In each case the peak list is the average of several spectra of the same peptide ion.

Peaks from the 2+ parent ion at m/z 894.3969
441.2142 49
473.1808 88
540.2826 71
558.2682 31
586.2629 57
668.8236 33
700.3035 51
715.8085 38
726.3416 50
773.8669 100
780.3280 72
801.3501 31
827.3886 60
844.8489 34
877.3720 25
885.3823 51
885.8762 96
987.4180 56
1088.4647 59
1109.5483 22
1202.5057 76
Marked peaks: 885.8762 [precursor-NH3++], 473.1808 [b4], 1202.5057 [y10], 780.3280 [y13++], 540.2826 [y4], 827.3886 [y7], 1088.4647 [y9], 586.2629 [b5], 987.4180 [y8], 885.3823 [precursor-H2O++], 700.3035 [b6], 726.3416 [y6], 441.2142 [y3], 715.8085 [y12++], 844.8489 [y14++], 558.2682 [a5], 801.3501 [b7]
Candidate sequences:
1. VEEDINTC[+57.0215]TGEVHER (prob. 0.99)
Chemical formula: C71H114N22O30S; Monoisotopic mass: 1786.7792 Da; Share of listed intensity explained: 84%; Residues whose order the peaks leave open: G10-E11, H13-R15

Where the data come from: Derived from Zea mays. Fragment ions were generated by CID.